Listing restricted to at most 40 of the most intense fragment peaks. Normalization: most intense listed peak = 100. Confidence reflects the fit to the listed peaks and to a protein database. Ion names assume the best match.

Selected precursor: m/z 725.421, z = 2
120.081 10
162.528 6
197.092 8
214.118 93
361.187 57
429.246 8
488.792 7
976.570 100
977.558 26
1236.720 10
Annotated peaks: 120.081 Imm-F; 197.092 b2-NH3; 214.118 b2; 361.187 b3; 488.792 y8++; 976.570 y8; 1236.720 y10
Best hit: VNFLPEIITLYK
Est. probability: 90%
Other possibilities: none
Molecular formula: C71H112N14O18 | Bond coverage: 3 of 11 | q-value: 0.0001 | Protein's organism: Nezara viridula | Residues the ladder does not order: V1-N2, P5-K12

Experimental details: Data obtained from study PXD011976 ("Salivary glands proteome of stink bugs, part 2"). The sample derives from Nezara viridula. The sample: material: salivary glands; sex and stage: mature female; extract: soluble protein extract, trypsin digest. The proteins were cleaved with trypsin. Acquisition instrument: Q Exactive Plus.